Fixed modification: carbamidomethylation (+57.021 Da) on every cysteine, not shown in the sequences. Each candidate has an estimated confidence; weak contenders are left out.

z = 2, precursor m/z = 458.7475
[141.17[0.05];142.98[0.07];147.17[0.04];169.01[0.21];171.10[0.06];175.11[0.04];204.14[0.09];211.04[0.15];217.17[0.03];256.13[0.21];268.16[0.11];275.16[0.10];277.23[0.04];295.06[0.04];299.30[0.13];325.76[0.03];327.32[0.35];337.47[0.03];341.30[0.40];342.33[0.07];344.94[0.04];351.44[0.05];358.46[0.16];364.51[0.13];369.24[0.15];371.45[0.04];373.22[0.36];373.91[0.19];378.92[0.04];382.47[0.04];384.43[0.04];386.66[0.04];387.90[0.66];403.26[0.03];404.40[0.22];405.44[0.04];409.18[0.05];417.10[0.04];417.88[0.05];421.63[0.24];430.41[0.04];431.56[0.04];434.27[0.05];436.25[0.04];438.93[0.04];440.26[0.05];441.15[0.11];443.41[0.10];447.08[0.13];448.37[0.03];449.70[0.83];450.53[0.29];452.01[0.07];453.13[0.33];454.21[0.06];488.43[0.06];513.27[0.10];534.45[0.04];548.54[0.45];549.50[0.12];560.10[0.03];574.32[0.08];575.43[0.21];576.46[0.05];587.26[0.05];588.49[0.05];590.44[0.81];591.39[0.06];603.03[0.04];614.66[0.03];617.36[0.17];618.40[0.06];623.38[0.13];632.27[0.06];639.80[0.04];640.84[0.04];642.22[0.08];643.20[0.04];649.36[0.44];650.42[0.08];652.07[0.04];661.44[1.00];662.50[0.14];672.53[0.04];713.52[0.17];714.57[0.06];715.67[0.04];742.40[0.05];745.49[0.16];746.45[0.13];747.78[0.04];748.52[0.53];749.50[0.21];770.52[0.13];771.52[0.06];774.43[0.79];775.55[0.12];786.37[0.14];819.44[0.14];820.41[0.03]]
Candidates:
  AAIAWEAGK (confident)
Elemental formula: C42H65N11O12 | Monoisotopic mass: 915.4814 Da | Precursor mass error: -1.1 ppm | Cleavages seen: 7 of 8 | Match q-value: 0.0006 | Order not fixed by the main ion series: none
Identified fragments: 661.44 y6, 449.70 precursor-H2O 2+, 590.44 y5, 774.43 y7, 387.90 y7 2+, 327.32 b4, 404.40 y4, 256.13 b3, 713.52 b7, 662.50 y6 isotope, 770.52 b8, 775.55 y7 isotope, 513.27 b5, 275.16 y3, 204.14 y2, 771.52 b8 isotope, 591.39 y5 isotope, 714.57 b7 isotope, 147.17 y1, 405.44 y4 isotope

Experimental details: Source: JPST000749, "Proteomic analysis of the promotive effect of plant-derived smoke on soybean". Experimental condition: organism: Glycine max (soybean). Protein digestion was performed with trypsin. Instrument of acquisition: LTQ Orbitrap. MS2 resolution: low (0.5 m/z tolerance).